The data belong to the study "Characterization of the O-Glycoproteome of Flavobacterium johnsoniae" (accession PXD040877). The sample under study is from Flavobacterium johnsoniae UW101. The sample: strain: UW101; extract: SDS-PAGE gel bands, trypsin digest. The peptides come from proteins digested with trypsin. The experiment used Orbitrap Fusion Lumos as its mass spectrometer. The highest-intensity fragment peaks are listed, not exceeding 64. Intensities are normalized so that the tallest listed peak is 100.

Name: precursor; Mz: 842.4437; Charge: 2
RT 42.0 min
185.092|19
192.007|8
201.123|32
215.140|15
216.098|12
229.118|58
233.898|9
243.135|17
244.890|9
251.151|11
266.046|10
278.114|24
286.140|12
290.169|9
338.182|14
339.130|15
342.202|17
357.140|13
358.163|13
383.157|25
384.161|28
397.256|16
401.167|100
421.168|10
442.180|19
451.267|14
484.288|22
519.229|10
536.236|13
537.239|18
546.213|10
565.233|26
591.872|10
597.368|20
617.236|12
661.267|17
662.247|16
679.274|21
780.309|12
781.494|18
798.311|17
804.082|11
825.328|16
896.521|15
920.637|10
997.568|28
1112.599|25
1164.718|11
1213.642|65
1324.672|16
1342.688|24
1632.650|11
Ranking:
* IDLETDTDAILSHLK: 0.99
Elemental formula: C73H122N18O27; Calculated mass: 1682.8727 Da; Precursor error: +0.1 ppm; Matched intensity: 40%; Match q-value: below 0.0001; From protein: Thiazole synthase (thiG, A5FJJ0); Observed mass: 1682.873 Da
Identified fragments: {"y3": 397.256, "y4": 484.288, "y5": 597.368, "y7": 781.494, "y8": 896.521, "y9": 997.568, "y10": 1112.599, "y11": 1213.642, "y12": 1342.688, "b2": 229.118, "b3": 342.202, "y12-H2O": 1324.672, "a2": 201.123, "int(LSH)": 338.182, "int(DLE)": 358.163, "int(ILSH)": 451.267}